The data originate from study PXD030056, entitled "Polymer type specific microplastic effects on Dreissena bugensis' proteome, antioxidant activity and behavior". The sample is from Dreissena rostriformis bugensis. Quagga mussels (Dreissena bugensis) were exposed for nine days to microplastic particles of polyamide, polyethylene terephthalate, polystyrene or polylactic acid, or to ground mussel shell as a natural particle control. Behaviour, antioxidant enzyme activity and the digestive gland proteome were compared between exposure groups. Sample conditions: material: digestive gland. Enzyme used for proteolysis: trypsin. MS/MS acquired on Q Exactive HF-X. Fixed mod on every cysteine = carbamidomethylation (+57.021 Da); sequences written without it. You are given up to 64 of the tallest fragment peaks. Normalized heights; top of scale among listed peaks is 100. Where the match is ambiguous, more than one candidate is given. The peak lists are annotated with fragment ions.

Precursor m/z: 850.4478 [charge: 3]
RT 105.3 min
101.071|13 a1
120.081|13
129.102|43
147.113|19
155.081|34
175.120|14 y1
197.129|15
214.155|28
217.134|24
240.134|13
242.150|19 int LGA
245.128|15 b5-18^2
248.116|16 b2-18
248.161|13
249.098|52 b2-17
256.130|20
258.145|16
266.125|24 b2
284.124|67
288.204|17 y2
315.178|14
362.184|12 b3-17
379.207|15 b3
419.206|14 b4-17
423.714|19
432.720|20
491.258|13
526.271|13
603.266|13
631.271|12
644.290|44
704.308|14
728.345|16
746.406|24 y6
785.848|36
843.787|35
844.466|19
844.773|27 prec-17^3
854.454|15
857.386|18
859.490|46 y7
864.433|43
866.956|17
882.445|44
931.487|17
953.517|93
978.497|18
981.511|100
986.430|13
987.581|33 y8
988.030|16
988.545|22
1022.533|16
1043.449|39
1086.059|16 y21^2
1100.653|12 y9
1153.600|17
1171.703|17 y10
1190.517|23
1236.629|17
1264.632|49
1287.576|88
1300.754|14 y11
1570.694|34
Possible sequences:
- QHLGASGPDTADVEALKLEVTELR, probability 0.90
Modified residues: none
Elemental formula: C109H181N31O39
Calculated mass: 2548.3133 Da
Bonds covered: 10 of 23
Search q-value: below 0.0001
Precursor neutral mass: 2548.322 Da
Order taken from the database: Q1-H2, G4-V13, E19-E22